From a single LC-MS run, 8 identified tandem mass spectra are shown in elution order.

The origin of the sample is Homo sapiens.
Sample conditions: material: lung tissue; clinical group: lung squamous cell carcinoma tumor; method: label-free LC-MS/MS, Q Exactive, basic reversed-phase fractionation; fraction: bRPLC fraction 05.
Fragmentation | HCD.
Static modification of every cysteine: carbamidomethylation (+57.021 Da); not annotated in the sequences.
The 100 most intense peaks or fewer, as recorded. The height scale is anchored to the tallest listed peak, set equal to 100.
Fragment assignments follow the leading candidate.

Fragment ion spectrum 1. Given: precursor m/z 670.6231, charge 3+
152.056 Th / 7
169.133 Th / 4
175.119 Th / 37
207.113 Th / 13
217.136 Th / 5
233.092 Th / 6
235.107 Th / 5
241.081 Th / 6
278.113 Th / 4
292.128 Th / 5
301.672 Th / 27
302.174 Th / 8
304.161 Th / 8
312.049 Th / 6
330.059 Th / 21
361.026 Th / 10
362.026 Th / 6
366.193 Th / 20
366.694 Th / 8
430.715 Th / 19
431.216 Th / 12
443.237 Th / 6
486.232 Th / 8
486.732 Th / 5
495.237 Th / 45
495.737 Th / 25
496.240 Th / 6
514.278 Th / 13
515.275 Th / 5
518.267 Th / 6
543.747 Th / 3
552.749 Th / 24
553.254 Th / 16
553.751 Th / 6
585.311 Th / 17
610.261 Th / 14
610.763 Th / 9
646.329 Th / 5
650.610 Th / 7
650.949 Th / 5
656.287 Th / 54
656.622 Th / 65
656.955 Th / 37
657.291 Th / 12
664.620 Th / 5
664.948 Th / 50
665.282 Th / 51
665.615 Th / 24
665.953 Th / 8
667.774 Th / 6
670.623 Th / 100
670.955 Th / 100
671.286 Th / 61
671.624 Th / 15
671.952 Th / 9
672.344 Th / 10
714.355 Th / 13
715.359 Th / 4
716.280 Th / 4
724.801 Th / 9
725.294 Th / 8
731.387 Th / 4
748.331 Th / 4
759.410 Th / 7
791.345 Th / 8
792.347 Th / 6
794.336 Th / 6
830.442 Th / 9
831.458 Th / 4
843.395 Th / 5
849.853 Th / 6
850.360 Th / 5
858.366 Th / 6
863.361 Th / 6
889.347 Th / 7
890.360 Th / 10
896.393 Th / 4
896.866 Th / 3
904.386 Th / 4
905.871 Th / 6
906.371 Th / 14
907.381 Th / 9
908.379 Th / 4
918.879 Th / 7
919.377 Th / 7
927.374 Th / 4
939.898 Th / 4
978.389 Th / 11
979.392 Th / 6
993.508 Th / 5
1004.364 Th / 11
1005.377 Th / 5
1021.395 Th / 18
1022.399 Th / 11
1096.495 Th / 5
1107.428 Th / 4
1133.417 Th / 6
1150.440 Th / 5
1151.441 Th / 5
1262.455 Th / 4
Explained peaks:
y1: 175.119
y2: 304.161
y5++: 301.672
y6: 731.387
y6++: 366.193
y7++: 430.715
y8++: 495.237
y9++: 552.749
y10++: 610.261
y11++: 667.774
y12++: 724.801
b2: 278.113
b6: 791.345
b7: 906.371
b8: 1021.395
b9: 1150.440
y3-NH3: 443.237
y4-NH3: 514.278
y5-NH3: 585.311
y6-NH3: 714.355
y7-NH3: 843.395
y8-H2O++: 486.232
y9-H2O++: 543.747
y12-NH3++: 716.280
y13-NH3++: 794.336
y14-NH3++: 858.366
y15-NH3++: 939.898
b7-NH3: 889.347
b8-NH3: 1004.364
b9-NH3: 1133.417
b10-NH3: 1262.455
precursor-H2O+++: 664.620
precursor-NH3+++: 664.948
precursor+++: 670.623
YQ internal: 292.128
y5++ M+1: 302.174
y6++ M+1: 366.694
y7++ M+1: 431.216
y8-H2O++ M+1: 486.732
y8++ M+1: 495.737
y8++ M+2: 496.240
y9++ M+1: 553.254
y9++ M+2: 553.751
y10++ M+1: 610.763
precursor-NH3+++ M+1: 665.282
precursor-NH3+++ M+2: 665.615
precursor-NH3+++ M+3: 665.953
precursor+++ M+1: 670.955
precursor+++ M+2: 671.286
precursor+++ M+3: 671.624
y6-NH3 M+1: 715.359
b6 M+1: 792.347
b7 M+1: 907.381
b7 M+2: 908.379
b8 M+1: 1022.399
b9 M+1: 1151.441
Best match: [Carbamyl]-AYQRNDDDEEEAARER [secure]
Probable co-eluting peptide: ISREECDKYALQSQQR (3+, m/z 670.99): y4 518.267, y5 646.329, y6 759.410, y7 830.442, y8 993.508

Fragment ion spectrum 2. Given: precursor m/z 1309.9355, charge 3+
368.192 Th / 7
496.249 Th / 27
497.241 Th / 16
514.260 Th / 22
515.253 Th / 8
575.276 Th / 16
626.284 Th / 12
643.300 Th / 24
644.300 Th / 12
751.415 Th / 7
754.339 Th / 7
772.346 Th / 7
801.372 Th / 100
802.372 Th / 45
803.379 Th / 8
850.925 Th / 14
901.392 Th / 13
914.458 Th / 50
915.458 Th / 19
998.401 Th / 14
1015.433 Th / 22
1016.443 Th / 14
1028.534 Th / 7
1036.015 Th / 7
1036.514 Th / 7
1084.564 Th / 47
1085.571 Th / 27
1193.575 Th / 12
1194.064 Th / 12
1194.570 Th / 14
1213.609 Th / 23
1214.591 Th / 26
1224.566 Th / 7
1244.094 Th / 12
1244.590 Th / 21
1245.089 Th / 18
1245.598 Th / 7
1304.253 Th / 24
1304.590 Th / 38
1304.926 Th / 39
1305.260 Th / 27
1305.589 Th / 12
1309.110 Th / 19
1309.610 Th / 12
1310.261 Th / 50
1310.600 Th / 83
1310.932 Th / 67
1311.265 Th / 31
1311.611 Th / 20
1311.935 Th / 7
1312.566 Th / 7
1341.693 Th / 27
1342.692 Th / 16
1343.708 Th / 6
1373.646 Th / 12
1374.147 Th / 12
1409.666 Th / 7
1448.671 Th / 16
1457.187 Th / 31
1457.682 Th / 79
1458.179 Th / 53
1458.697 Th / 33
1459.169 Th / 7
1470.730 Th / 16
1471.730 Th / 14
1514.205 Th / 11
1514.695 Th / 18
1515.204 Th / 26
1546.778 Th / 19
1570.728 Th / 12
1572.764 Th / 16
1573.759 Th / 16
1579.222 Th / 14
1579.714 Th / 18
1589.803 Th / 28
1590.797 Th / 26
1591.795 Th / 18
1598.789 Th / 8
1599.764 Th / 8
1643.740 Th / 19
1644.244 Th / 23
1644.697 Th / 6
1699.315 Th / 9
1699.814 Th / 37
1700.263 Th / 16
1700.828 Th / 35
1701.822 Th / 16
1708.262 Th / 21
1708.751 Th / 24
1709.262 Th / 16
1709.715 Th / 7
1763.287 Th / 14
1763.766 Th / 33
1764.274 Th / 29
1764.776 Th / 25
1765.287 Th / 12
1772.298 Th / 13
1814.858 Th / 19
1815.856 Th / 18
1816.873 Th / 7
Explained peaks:
y5: 575.276
y7: 801.372
y8: 914.458
y10: 1084.564
y11: 1213.609
y12: 1341.693
y13: 1470.730
y14: 1598.789
y16: 1814.858
y18++: 1036.015
y21++: 1193.575
y22++: 1244.094
y26++: 1457.187
y27++: 1514.205
b4: 514.260
b5: 643.300
b6: 772.346
b7: 901.392
b8: 1015.433
b11: 1312.566
y26-NH3++: 1448.671
y31-NH3++: 1763.287
b3-H2O: 368.192
b4-H2O: 496.249
b4-NH3: 497.241
b5-NH3: 626.284
b6-H2O: 754.339
b8-NH3: 998.401
precursor-NH3+++: 1304.253
b5 M+1: 644.300
y7 M+1: 802.372
y7 M+2: 803.379
y8 M+1: 915.458
b8 M+1: 1016.443
y18++ M+1: 1036.514
y10 M+1: 1085.571
y22++ M+1: 1244.590
y22++ M+2: 1245.089
y22++ M+3: 1245.598
precursor-NH3+++ M+1: 1304.590
precursor-NH3+++ M+2: 1304.926
precursor-NH3+++ M+3: 1305.260
y12 M+1: 1342.692
y26++ M+1: 1457.682
y26++ M+2: 1458.179
y13 M+1: 1471.730
y27++ M+1: 1514.695
y27++ M+2: 1515.204
y16 M+1: 1815.856
y16 M+2: 1816.873
Best match: [Acetyl]-SQKQEEENPAEETGEEKQDTQEKEGILPERAEEA [secure]

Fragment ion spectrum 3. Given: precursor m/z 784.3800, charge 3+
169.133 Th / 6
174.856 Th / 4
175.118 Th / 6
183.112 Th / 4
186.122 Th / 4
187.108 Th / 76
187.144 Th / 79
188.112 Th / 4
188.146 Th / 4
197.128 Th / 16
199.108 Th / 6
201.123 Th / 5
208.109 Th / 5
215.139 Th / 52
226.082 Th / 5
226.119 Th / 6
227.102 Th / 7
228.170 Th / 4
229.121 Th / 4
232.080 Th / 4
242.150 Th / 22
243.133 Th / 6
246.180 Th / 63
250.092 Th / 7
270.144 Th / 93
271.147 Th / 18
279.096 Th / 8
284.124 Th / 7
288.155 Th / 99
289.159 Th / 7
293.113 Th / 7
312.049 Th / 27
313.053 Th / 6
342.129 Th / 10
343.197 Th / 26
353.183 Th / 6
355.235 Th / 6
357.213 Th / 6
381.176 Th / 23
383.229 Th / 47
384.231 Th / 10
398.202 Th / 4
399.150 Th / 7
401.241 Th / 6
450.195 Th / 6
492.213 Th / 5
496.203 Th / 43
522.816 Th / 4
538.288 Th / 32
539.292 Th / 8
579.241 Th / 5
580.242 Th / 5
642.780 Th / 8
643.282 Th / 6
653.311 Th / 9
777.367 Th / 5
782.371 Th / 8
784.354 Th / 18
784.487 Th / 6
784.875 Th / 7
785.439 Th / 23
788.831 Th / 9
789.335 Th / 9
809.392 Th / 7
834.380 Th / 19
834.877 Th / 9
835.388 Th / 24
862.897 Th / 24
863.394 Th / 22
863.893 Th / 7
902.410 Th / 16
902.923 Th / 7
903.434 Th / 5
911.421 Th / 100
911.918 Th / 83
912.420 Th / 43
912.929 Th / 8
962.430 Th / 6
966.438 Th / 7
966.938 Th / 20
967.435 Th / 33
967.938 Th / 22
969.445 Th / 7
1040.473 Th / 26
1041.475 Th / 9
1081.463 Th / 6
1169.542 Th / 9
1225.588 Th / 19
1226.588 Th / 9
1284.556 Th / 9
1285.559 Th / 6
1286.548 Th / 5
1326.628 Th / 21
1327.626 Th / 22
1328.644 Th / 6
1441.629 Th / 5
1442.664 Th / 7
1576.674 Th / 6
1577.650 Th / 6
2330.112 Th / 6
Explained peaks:
y2: 246.180
y4: 538.288
y5: 653.311
y7: 809.392
y8: 969.445
y9: 1040.473
y11: 1225.588
y12: 1326.628
y15++: 834.380
y16++: 862.897
y17++: 911.421
b2: 187.108
b3: 288.155
b4: 401.241
y2-H2O: 228.170
y3-H2O: 357.213
y17-H2O++: 902.410
y18-H2O++: 966.438
y18-NH3++: 966.938
b3-H2O: 270.144
b4-H2O: 383.229
VT-H2O internal: 183.112
GK internal: 186.122
TL-CO internal: 187.144
TL-H2O internal: 197.128
PE-CO internal: 199.108
VT internal: 201.123
TL internal: 215.139
QP internal: 226.119
PE internal: 227.102
LQ internal: 242.150
DY internal: 279.096
GPE internal: 284.124
YE internal: 293.113
PED internal: 342.129
TLQ internal: 343.197
PGPE internal: 381.176
GPED internal: 399.150
PGPED internal: 496.203
b2 M+1: 188.112
TL-CO internal M+1: 188.146
b3-H2O M+1: 271.147
b3 M+1: 289.159
b4-H2O M+1: 384.231
y4 M+1: 539.292
y15++ M+1: 834.877
y16++ M+1: 863.394
y16++ M+2: 863.893
y17++ M+1: 911.918
y17++ M+2: 912.420
y17++ M+3: 912.929
y18-NH3++ M+1: 967.435
y18-NH3++ M+2: 967.938
y9 M+1: 1041.475
y11 M+1: 1226.588
y12 M+1: 1327.626
Best match: SVTLQPGPEDTGKACGVDYEVK picked at isotope +1 [probable]

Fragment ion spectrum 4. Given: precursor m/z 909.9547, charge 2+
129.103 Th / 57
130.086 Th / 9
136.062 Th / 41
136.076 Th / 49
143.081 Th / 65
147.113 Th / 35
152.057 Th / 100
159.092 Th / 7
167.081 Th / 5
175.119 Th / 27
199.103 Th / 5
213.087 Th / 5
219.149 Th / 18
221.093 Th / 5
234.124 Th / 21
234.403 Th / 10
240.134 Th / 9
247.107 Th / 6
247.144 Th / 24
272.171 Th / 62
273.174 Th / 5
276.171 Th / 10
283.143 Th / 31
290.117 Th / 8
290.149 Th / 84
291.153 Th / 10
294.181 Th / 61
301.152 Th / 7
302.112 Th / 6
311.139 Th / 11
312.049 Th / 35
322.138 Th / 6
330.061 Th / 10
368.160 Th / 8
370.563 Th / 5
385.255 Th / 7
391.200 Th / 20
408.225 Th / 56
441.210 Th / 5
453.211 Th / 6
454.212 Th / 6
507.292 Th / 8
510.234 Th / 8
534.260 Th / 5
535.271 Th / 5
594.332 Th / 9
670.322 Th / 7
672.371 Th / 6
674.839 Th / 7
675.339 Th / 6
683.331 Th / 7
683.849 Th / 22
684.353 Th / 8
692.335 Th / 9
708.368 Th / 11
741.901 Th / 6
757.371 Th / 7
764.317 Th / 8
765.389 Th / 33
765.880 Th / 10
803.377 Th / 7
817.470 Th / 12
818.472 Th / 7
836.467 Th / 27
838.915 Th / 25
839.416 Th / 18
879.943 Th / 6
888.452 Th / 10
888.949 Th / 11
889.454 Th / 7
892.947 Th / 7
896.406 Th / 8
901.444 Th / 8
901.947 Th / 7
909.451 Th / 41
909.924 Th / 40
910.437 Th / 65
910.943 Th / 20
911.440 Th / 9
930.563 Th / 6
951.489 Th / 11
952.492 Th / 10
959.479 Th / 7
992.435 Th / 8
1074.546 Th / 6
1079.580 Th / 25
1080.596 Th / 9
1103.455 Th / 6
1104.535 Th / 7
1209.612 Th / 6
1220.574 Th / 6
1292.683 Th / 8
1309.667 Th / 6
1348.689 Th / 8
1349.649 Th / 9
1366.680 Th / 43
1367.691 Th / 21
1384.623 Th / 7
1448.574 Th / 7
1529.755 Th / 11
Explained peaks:
y1: 147.113
y2: 294.181
y3: 408.225
y4: 507.292
y5: 594.332
y6: 708.368
y7: 836.467
y8: 951.489
y9: 1079.580
y11: 1309.667
y12: 1366.680
y12++: 683.849
y13: 1529.755
y13++: 765.389
y14++: 838.915
b1: 143.081
b2: 290.149
b3: 453.211
b4: 510.234
y1-H2O: 129.103
y1-NH3: 130.086
y2-H2O: 276.171
y3-NH3: 391.200
y12-H2O: 1348.689
y12-NH3: 1349.649
y12-H2O++: 674.839
precursor-NH3++: 901.444
YG internal: 221.093
FY-CO internal: 283.143
NSV internal: 301.152
FY internal: 311.139
YGT internal: 322.138
FYG internal: 368.160
imm(Y): 136.076
b2 M+1: 291.153
y12-H2O++ M+1: 675.339
y12++ M+1: 684.353
y14++ M+1: 839.416
precursor-NH3++ M+1: 901.947
y8 M+1: 952.492
y12 M+1: 1367.691
Best match: [Carbamyl]-VFYGTEKDKNSVNFK [secure]

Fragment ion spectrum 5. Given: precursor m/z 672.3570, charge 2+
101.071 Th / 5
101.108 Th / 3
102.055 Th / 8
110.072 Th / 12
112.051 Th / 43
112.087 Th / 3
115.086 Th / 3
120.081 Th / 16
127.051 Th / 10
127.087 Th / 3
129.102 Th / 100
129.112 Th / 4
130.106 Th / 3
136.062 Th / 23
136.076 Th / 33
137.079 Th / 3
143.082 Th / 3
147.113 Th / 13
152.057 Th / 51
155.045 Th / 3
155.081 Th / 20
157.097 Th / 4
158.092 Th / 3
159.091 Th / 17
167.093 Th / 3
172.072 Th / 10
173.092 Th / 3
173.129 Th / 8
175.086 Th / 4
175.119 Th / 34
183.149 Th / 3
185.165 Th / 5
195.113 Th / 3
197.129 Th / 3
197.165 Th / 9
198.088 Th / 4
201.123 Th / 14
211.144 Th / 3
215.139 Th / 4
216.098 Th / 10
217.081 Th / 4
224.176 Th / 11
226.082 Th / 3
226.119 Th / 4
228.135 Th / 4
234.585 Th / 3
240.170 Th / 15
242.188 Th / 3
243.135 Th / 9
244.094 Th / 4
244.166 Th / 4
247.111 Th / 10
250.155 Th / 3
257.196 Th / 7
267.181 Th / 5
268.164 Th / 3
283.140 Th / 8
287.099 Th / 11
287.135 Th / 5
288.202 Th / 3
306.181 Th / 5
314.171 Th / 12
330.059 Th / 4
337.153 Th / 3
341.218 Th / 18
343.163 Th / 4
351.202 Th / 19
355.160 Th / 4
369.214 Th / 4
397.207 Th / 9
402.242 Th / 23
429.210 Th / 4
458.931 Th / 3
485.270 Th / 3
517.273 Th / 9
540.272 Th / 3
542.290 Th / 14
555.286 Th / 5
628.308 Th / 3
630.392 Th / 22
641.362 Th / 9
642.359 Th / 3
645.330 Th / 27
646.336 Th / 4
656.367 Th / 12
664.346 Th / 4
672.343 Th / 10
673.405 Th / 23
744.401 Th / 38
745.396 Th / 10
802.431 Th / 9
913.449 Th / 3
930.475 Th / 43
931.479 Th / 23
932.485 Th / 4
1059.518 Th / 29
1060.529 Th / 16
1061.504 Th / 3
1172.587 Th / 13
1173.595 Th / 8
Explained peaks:
y1: 175.119
y2: 288.202
y3: 402.242
y4: 517.273
y5: 645.330
y6: 744.401
y7: 930.475
y8: 1059.518
y9: 1172.587
y1-NH3: 158.092
y5-NH3: 628.308
y7-NH3: 913.449
b2-H2O: 267.181
b2-NH3: 268.164
b3-NH3: 397.207
a2: 257.196
VQD internal: 343.163
LEW internal: 429.210
imm(Q): 101.071
imm(K): 101.108
imm(E): 102.055
imm(R-NH3): 112.087
imm(R): 129.112
imm(W): 159.091
y5 M+1: 646.336
y7 M+1: 931.479
y7 M+2: 932.485
y8 M+1: 1060.529
y9 M+1: 1173.595
Best match: [Carbamyl]-KLEWVQDNIR [secure]

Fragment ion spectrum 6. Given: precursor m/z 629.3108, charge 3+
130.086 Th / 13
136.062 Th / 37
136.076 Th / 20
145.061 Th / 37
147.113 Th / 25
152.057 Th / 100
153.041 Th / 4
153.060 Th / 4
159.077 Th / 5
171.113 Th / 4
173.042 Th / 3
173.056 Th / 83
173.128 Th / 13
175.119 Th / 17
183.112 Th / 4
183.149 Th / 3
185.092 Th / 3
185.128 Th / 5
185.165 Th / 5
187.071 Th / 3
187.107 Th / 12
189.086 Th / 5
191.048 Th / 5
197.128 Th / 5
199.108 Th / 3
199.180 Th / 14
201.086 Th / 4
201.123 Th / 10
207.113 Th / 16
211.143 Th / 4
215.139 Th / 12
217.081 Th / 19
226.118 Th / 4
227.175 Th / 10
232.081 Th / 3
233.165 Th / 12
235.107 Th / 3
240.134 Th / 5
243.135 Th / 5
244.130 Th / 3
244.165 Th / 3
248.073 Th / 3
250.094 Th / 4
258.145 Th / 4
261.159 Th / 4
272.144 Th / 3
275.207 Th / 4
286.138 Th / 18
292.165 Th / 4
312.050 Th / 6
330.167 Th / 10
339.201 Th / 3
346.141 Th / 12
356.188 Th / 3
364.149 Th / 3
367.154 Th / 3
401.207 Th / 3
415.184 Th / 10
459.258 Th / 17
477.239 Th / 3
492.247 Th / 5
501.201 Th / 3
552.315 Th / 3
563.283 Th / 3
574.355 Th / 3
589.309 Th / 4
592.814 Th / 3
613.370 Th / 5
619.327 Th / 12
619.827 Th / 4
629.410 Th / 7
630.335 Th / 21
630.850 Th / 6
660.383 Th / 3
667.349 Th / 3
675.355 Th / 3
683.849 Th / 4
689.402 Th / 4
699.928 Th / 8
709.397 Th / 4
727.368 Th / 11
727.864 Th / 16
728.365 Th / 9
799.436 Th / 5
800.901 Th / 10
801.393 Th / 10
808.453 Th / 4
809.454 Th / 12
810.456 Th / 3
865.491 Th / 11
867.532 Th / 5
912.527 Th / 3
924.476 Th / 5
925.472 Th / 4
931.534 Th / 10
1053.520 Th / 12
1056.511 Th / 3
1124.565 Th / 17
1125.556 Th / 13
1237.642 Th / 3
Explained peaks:
y1: 147.113
y2: 275.207
y4: 552.315
y6: 809.454
y7: 924.476
y8: 1053.520
y9: 1124.565
y10: 1237.642
y10++: 619.327
y11++: 683.849
y12++: 727.368
y13++: 800.901
b1: 173.056
b2: 286.138
y1-NH3: 130.086
a1: 145.061
a2: 258.145
SEL internal: 330.167
FSE-H2O internal: 346.141
FSE internal: 364.149
LFSE internal: 477.239
imm(Y): 136.076
y10++ M+1: 619.827
y12++ M+1: 727.864
y12++ M+2: 728.365
y6 M+1: 810.456
y7 M+1: 925.472
Best match: [Carbamyl]-ELFSELAEDKENYKK [secure]

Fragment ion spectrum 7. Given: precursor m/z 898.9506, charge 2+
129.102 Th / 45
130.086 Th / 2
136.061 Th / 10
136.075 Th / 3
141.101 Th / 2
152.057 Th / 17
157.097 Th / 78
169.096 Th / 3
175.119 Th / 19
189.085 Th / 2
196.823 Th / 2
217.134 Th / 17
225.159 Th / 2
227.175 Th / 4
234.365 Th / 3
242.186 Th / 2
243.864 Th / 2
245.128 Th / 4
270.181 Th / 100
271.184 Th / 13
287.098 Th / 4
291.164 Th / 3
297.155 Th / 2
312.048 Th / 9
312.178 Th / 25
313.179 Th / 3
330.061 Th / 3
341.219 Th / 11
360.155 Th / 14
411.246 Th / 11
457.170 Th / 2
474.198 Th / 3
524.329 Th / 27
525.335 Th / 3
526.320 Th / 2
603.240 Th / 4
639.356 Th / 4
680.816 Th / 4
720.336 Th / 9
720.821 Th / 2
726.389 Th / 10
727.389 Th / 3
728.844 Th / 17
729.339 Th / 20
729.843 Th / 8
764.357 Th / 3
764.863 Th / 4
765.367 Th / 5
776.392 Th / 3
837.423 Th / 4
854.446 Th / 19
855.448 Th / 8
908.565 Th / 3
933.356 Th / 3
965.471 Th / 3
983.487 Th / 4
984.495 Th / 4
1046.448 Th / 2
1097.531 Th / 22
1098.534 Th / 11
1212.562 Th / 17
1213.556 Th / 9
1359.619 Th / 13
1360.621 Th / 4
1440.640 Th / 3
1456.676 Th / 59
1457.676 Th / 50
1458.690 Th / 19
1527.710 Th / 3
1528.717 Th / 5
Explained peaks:
y1: 175.119
y2: 312.178
y3: 411.246
y4: 524.329
y5: 639.356
y6: 726.389
y7: 854.446
y8: 983.487
y9: 1097.531
y10: 1212.562
y11: 1359.619
y12: 1456.676
y12++: 728.844
y13: 1527.710
y13++: 764.357
b1: 157.097
b2: 270.181
b3: 341.219
y7-NH3: 837.423
y8-H2O: 965.471
y12-NH3++: 720.336
a1: 129.102
a2: 242.186
AP-CO internal: 141.101
AP internal: 169.096
PF-CO internal: 217.134
PF internal: 245.128
PFD internal: 360.155
PFDN internal: 474.198
PFDNE internal: 603.240
b2 M+1: 271.184
y2 M+1: 313.179
y4 M+1: 525.335
y6 M+1: 727.389
y13++ M+1: 764.863
y13++ M+2: 765.367
y7 M+1: 855.448
y8 M+1: 984.495
y9 M+1: 1098.534
y10 M+1: 1213.556
y11 M+1: 1360.621
y12 M+1: 1457.676
y12 M+2: 1458.690
y13 M+1: 1528.717
Best match: [Carbamyl]-ILAPFDNEQSDLVHR [secure]

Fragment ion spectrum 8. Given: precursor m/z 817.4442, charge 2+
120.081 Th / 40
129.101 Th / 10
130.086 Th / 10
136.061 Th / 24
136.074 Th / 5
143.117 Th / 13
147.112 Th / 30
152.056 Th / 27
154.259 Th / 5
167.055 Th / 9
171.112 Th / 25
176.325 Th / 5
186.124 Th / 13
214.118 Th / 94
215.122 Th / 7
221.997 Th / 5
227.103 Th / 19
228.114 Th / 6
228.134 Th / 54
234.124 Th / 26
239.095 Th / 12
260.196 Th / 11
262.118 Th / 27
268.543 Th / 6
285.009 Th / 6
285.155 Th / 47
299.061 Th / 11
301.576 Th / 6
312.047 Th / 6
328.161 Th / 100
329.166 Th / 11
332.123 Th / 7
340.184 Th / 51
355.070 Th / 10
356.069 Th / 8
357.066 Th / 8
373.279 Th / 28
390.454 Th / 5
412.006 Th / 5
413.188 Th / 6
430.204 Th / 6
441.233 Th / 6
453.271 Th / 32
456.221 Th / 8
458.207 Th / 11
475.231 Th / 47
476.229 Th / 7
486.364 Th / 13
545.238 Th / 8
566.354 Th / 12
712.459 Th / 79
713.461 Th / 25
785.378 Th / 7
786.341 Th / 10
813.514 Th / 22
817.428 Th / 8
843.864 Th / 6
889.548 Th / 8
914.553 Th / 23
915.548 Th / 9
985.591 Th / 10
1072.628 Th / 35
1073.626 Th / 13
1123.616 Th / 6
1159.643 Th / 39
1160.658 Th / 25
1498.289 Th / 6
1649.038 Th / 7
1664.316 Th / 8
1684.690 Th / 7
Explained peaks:
y1: 147.112
y2: 260.196
y3: 373.279
y4: 486.364
y6: 712.459
y7: 813.514
y8: 914.553
y9: 985.591
y10: 1072.628
y11: 1159.643
b2: 214.118
b3: 328.161
b4: 475.231
y1-H2O: 129.101
y1-NH3: 130.086
b4-NH3: 458.207
b5-NH3: 545.238
a2: 186.124
PE internal: 227.103
LN internal: 228.134
NF-CO internal: 234.124
NF internal: 262.118
PEL internal: 340.184
TPEL internal: 441.233
PELL internal: 453.271
PELLL internal: 566.354
imm(F): 120.081
b2 M+1: 215.122
b3 M+1: 329.166
y6 M+1: 713.461
y10 M+1: 1073.626
Best match: [Carbamyl]-GLNFSSATTPELLLK [secure]